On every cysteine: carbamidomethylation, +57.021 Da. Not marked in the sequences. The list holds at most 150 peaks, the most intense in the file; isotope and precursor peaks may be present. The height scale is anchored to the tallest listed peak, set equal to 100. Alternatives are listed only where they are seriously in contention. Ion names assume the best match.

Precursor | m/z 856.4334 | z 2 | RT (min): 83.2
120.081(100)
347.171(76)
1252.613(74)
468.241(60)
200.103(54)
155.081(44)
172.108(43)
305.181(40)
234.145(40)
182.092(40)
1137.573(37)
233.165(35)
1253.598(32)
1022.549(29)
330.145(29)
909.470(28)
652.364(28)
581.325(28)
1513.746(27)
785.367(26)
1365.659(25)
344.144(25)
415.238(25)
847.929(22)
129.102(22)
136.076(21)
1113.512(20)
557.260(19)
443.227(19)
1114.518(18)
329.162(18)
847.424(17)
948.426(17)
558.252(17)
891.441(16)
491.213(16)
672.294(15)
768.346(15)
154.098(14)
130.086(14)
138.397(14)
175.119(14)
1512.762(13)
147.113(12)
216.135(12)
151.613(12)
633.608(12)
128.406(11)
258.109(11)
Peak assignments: 147.113 -> y1, 234.145 -> y2, 305.181 -> y3, 468.241 -> y4, 581.325 -> y5, 652.364 -> y6, 909.470 -> y8, 1022.549 -> y9, 1137.573 -> y10, 1252.613 -> y11, 1512.762 -> y13, 200.103 -> b2, 347.171 -> b3, 129.102 -> y1-H2O, 130.086 -> y1-NH3, 216.135 -> y2-H2O, 891.441 -> y8-H2O, 182.092 -> b2-H2O, 329.162 -> b3-H2O, 330.145 -> b3-NH3, 443.227 -> b4-NH3, 557.260 -> b5-H2O, 558.252 -> b5-NH3, 672.294 -> b6-H2O, 785.367 -> b7-H2O, 1113.512 -> b10-H2O, 172.108 -> a2, 847.424 -> parent-H2O(2+), 847.929 -> parent-NH3(2+), 258.109 -> EQ internal, 344.144 -> IDD internal, 491.213 -> FIDD internal, 120.081 -> F immonium, 136.076 -> Y immonium, 1114.518 -> b10-H2O isotope
ID: QAFIDDLEQALYASK, 0.99
Elemental formula: C77H118N18O26
Calculated mass: 1710.8465 Da
Error: +3.4 ppm
Bonds covered: 12 of 14
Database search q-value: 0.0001
Taxon: Aspergillus brasiliensis
Neutral mass: 1710.852 Da

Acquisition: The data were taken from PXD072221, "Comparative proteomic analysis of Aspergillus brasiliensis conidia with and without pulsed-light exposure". The sample is from Aspergillus brasiliensis CBS 101740. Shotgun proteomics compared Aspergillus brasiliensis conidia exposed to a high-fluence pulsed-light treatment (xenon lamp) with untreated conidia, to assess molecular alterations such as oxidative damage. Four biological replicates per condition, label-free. Sample conditions: strain: CBS 101740; material: conidia; treatment: pulsed light; dose: 1.24 J/cm2. Digestion was done with trypsin. Measured on Q Exactive HF.